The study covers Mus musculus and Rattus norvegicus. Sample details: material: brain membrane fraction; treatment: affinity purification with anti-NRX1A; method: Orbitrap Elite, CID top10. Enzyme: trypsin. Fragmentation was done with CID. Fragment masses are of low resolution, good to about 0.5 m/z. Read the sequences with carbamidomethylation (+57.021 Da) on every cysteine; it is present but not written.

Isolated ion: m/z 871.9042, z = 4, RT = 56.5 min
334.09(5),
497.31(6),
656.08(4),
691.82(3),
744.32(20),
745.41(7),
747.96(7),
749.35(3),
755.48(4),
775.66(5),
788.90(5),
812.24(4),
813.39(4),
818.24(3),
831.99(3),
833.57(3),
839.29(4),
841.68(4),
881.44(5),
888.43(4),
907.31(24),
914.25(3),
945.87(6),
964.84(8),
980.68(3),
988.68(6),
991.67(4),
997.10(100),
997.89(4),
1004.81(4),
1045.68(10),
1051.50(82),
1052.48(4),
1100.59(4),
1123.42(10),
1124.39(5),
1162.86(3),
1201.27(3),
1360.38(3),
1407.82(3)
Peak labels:
334.09: b2
497.31: b3
744.32: y7
745.41: y7 isotope
755.48: y14++
818.24: y22+++
881.44: y8
907.31: y25+++
980.68: y9
988.68: b17++
997.10: y28+++
1004.81: y18++
1051.50: y29+++
1162.86: y21++
1360.38: y25++
Ranking: {"WM(ox)YPGDGPLQSNDKEQLQAGWSVHPGAQTDR": "almost certain"}
Mods: oxidation on M2 | Elemental formula: C151H222N44O50S | Calculated mass: 3483.5902 Da | Explained intensity: 70% | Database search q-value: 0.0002 | Order not fixed by the main ion series: W1-M2, P4-D6, G7-L9, S11-D13, K14-L17, Q18-S22, P25-R31